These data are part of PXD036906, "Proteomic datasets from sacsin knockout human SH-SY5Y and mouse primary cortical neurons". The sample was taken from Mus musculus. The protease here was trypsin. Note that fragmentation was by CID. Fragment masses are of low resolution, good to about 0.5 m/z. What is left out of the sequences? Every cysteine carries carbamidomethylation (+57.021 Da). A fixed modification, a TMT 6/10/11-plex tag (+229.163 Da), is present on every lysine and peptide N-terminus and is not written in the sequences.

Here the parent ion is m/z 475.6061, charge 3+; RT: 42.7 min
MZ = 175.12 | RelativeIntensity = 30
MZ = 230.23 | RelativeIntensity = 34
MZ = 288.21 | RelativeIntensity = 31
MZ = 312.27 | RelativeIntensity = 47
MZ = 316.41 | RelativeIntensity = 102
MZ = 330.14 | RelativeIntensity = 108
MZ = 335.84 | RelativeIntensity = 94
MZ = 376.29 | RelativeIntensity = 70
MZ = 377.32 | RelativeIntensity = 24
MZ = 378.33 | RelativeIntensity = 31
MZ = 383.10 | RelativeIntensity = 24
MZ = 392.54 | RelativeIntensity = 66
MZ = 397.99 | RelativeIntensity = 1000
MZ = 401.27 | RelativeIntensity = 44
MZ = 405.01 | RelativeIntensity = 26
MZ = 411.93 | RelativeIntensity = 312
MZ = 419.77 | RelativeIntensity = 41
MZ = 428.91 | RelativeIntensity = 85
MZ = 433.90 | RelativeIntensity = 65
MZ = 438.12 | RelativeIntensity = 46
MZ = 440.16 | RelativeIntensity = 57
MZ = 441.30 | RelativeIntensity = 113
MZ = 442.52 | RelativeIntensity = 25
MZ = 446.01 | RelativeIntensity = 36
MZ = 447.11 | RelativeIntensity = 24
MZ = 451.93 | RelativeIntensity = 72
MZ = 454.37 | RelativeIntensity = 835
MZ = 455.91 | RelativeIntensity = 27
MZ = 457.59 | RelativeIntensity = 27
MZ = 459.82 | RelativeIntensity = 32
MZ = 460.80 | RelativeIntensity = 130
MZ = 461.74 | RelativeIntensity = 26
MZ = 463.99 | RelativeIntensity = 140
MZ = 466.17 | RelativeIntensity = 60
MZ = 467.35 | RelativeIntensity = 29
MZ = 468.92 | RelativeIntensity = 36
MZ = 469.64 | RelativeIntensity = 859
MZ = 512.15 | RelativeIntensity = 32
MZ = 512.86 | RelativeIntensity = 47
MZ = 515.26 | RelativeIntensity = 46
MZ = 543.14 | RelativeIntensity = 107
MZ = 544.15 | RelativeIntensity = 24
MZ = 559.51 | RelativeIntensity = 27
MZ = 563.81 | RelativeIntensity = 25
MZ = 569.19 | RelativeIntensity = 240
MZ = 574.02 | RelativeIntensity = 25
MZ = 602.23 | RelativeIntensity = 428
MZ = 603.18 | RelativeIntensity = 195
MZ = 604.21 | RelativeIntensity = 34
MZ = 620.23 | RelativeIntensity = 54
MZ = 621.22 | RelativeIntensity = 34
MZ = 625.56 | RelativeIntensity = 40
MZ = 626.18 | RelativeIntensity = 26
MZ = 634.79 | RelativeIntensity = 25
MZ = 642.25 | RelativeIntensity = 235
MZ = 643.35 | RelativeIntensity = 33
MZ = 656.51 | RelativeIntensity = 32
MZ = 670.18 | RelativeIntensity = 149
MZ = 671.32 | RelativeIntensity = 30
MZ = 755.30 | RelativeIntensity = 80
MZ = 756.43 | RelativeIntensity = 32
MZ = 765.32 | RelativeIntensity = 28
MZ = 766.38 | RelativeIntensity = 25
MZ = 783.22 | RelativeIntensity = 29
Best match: LAEVLTQEHR (prob. 99%)
PTMs: only the fixed ones
Formula: C59[13C]4H106N17[15N]O19
Calculated mass: 1423.7986 Da
Mass error: -1.5 ppm
Intensity explained: 32%
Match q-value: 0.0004
Order not shown by the fragments: L1-E3, Q7-H9
Fragment matches:
MZ = 175.12 | RelativeIntensity = 30 | ann = y1
MZ = 230.23 | RelativeIntensity = 34 | ann = n/a
MZ = 288.21 | RelativeIntensity = 31 | ann = n/a
MZ = 312.27 | RelativeIntensity = 47 | ann = n/a
MZ = 316.41 | RelativeIntensity = 102 | ann = n/a
MZ = 330.14 | RelativeIntensity = 108 | ann = n/a
MZ = 335.84 | RelativeIntensity = 94 | ann = y5++
MZ = 376.29 | RelativeIntensity = 70 | ann = n/a
MZ = 377.32 | RelativeIntensity = 24 | ann = n/a
MZ = 378.33 | RelativeIntensity = 31 | ann = n/a
MZ = 383.10 | RelativeIntensity = 24 | ann = n/a
MZ = 392.54 | RelativeIntensity = 66 | ann = n/a
MZ = 397.99 | RelativeIntensity = 1000 | ann = n/a
MZ = 401.27 | RelativeIntensity = 44 | ann = n/a
MZ = 405.01 | RelativeIntensity = 26 | ann = n/a
MZ = 411.93 | RelativeIntensity = 312 | ann = n/a
MZ = 419.77 | RelativeIntensity = 41 | ann = n/a
MZ = 428.91 | RelativeIntensity = 85 | ann = b6++
MZ = 433.90 | RelativeIntensity = 65 | ann = n/a
MZ = 438.12 | RelativeIntensity = 46 | ann = n/a
MZ = 440.16 | RelativeIntensity = 57 | ann = n/a
MZ = 441.30 | RelativeIntensity = 113 | ann = y3 or y7++
MZ = 442.52 | RelativeIntensity = 25 | ann = n/a
MZ = 446.01 | RelativeIntensity = 36 | ann = n/a
MZ = 447.11 | RelativeIntensity = 24 | ann = n/a
MZ = 451.93 | RelativeIntensity = 72 | ann = n/a
MZ = 454.37 | RelativeIntensity = 835 | ann = n/a
MZ = 455.91 | RelativeIntensity = 27 | ann = n/a
MZ = 457.59 | RelativeIntensity = 27 | ann = n/a
MZ = 459.82 | RelativeIntensity = 32 | ann = n/a
MZ = 460.80 | RelativeIntensity = 130 | ann = n/a
MZ = 461.74 | RelativeIntensity = 26 | ann = n/a
MZ = 463.99 | RelativeIntensity = 140 | ann = n/a
MZ = 466.17 | RelativeIntensity = 60 | ann = n/a
MZ = 467.35 | RelativeIntensity = 29 | ann = n/a
MZ = 468.92 | RelativeIntensity = 36 | ann = n/a
MZ = 469.64 | RelativeIntensity = 859 | ann = p-H2O+++
MZ = 512.15 | RelativeIntensity = 32 | ann = n/a
MZ = 512.86 | RelativeIntensity = 47 | ann = n/a
MZ = 515.26 | RelativeIntensity = 46 | ann = a3
MZ = 543.14 | RelativeIntensity = 107 | ann = b3
MZ = 544.15 | RelativeIntensity = 24 | ann = b3 iso1
MZ = 559.51 | RelativeIntensity = 27 | ann = n/a
MZ = 563.81 | RelativeIntensity = 25 | ann = n/a
MZ = 569.19 | RelativeIntensity = 240 | ann = y4
MZ = 574.02 | RelativeIntensity = 25 | ann = n/a
MZ = 602.23 | RelativeIntensity = 428 | ann = n/a
MZ = 603.18 | RelativeIntensity = 195 | ann = n/a
MZ = 604.21 | RelativeIntensity = 34 | ann = n/a
MZ = 620.23 | RelativeIntensity = 54 | ann = n/a
MZ = 621.22 | RelativeIntensity = 34 | ann = n/a
MZ = 625.56 | RelativeIntensity = 40 | ann = n/a
MZ = 626.18 | RelativeIntensity = 26 | ann = n/a
MZ = 634.79 | RelativeIntensity = 25 | ann = n/a
MZ = 642.25 | RelativeIntensity = 235 | ann = b4
MZ = 643.35 | RelativeIntensity = 33 | ann = b4 iso1
MZ = 656.51 | RelativeIntensity = 32 | ann = n/a
MZ = 670.18 | RelativeIntensity = 149 | ann = y5
MZ = 671.32 | RelativeIntensity = 30 | ann = y5 iso1
MZ = 755.30 | RelativeIntensity = 80 | ann = b5
MZ = 756.43 | RelativeIntensity = 32 | ann = b5 iso1
MZ = 765.32 | RelativeIntensity = 28 | ann = n/a
MZ = 766.38 | RelativeIntensity = 25 | ann = n/a
MZ = 783.22 | RelativeIntensity = 29 | ann = y6